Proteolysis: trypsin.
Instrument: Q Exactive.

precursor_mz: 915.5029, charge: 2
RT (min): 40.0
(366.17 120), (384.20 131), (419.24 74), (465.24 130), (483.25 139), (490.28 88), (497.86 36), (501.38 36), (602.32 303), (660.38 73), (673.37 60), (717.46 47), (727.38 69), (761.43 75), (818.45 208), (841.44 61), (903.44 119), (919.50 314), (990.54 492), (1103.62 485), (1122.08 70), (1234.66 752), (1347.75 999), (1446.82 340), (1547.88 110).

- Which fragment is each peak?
    366.17 b_4-H2O+
  483.25 b_5+
  490.28 y_4+
  660.38 y_6+
  727.38 b_7+
  761.43 y_7+
  818.45 y_8+
  919.50 y_9+
  990.54 y_10+
  1103.62 y_11+
  1234.66 y_12+
  1347.75 y_13+
  1446.82 y_14+
  1547.88 y_15+

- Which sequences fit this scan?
  PNATVIMLATGTGIAPFR (99%)

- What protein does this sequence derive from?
  Ferredoxin--NADP reductase, leaf isozyme 2, chloroplastic (LFNR2, Q8W493), residues 216 to 233; the same sequence is also encoded elsewhere (other genes: 2).